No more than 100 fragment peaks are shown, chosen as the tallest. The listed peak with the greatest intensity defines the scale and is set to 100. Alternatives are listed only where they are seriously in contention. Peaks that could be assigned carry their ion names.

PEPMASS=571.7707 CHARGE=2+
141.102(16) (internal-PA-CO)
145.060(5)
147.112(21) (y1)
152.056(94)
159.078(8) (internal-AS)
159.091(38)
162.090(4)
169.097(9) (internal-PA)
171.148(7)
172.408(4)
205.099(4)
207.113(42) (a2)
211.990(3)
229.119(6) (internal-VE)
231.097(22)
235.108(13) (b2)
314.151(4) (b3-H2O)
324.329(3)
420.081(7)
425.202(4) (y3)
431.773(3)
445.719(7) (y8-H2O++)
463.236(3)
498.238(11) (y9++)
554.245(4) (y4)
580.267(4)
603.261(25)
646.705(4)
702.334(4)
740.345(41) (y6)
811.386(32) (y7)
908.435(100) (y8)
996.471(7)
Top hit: FSPASVEYDK, very strong, 99%
Modified residues: none | Calculated monoisotopic mass: 1141.5292 Da | Precursor error: -2.0 ppm | Intensity explained: 57% | Bonds covered: 7 of 9 | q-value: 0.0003 | Protein's organism: Caenorhabditis elegans | Observed mass: 1141.527 Da | Residues the ladder does not order: S5-V6, Y8-D9

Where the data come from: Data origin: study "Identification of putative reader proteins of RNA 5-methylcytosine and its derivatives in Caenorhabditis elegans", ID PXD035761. Source species: Caenorhabditis elegans. The sample: material: whole worm lysate, RNA bait pulldown; time: gravid adult; medium: NGM plates with E. coli HB101. Proteins were digested with trypsin. Instrument of acquisition: Q Exactive. Note that fragments of known charge are reported as if singly charged.